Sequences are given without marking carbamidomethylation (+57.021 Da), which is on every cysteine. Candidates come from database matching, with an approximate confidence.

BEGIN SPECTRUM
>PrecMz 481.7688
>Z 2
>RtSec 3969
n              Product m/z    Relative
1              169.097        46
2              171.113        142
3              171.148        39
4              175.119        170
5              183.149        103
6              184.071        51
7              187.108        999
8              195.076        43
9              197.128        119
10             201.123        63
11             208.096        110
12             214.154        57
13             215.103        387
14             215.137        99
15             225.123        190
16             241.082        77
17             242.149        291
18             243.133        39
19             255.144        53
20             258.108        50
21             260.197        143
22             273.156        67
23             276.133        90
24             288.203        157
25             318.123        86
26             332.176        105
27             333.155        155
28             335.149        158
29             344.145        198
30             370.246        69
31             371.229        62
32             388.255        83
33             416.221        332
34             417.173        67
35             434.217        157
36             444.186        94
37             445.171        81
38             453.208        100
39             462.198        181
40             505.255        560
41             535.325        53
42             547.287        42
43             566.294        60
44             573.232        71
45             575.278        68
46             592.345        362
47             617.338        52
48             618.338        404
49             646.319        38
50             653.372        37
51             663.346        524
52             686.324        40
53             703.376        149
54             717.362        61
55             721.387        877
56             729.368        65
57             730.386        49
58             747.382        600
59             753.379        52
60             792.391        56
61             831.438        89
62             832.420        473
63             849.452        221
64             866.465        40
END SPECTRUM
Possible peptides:
1) IQEGFQIK, near certain, 99%
Modifications: none
Theoretical neutral mass: 961.5233 Da
Mass error: -0.2 ppm
Matched intensity: 37%
Backbone bonds with an ion: 6 of 7
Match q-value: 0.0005
Source protein: Nucleoside diphosphate kinase (ndk, O67528)
Precursor neutral mass: 961.523 Da
Specificity: one end was not made by the enzyme
Residues whose order the peaks leave open: I7-K8
Fragment annotation: y_2 at 260.197, y_3 at 388.255, y_4 at 535.325, y_5 at 592.345, y_6 at 721.387, y_7 at 849.452, b_2 at 242.149, b_5 at 575.278, y_3-H2O at 370.246, y_3-NH3 at 371.229, y_6-H2O at 703.376, y_7-H2O at 831.438, y_7-NH3 at 832.420, y_7-H2O(2+) at 416.221, b_2-NH3 at 225.123, a_2 at 214.154, a_5 at 547.287, GFQ internal at 333.155, QEGF internal at 462.198

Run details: Taxon: Aquifex aeolicus. Cells lysed, total soluble and membrane proteins solubilised in 5% SDS, trypsin digested on S-Trap micro columns; nano-LC C18 (EASY-spray) on Q Exactive Plus, top-10 data-dependent acquisition, Proteome Discoverer/Sequest search. Conditions of this sample: strain: VF5; material: cells; medium: SME mineral medium with thiosulfate under H2/CO2; time: late exponential phase; extract: total protein extract (5% SDS), S-Trap digestion. The peptides result from digestion with trypsin. Peptides were fragmented with HCD.